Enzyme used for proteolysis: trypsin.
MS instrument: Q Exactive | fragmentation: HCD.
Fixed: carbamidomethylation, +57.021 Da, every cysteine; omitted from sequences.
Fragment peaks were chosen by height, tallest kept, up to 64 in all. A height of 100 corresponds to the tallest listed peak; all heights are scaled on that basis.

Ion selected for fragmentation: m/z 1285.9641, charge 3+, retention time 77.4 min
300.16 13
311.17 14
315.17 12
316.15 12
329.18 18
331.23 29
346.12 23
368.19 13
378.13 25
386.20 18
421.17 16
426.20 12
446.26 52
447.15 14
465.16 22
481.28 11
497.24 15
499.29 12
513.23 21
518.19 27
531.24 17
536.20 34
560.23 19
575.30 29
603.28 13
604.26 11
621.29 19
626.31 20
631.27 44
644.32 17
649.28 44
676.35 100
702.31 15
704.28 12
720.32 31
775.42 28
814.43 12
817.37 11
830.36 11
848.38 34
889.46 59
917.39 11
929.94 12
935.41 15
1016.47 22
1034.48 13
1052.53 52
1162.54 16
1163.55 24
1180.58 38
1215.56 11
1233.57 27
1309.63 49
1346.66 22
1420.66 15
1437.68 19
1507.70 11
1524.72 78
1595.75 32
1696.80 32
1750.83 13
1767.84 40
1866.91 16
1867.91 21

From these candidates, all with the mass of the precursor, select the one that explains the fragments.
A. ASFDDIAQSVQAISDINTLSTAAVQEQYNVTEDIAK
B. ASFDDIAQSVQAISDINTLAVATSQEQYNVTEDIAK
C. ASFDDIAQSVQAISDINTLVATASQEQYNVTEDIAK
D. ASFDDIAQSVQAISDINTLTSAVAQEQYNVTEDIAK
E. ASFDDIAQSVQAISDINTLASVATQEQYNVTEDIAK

Result: C, ASFDDIAQSVQAISDINTLVATASQEQYNVTEDIAK.

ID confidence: 99%
Assigned peaks:
300.16,internal-DIA
311.17,internal-INT-H2O
315.17,internal-QSV
316.15,internal-ISD
329.18,internal-INT
331.23,y3
346.12,internal-TED
378.13,internal-FDD
386.20,internal-AQSV
421.17,b4
446.26,y4
465.16,internal-SFDD
518.19,b5-H2O
536.20,b5
575.30,y5
621.29,a6
631.27,b6-H2O
649.28,b6
676.35,y6
702.31,b7-H2O
720.32,b7
775.42,y7
830.36,b8-H2O
848.38,b8
889.46,y8
917.39,b9-H2O
935.41,b9
1016.47,b10-H2O
1034.48,b10
1052.53,y9
1162.54,b11
1163.55,y10-NH3
1180.58,y10
1215.56,b12-H2O
1233.57,b12
1309.63,y11
1346.66,b13
1420.66,y12-NH3
1437.68,y12
1507.70,y13-NH3
1524.72,y13
1595.75,y14
1696.80,y15
1750.83,y16-NH3
1767.84,y16
1866.91,y17
1867.91,y17+i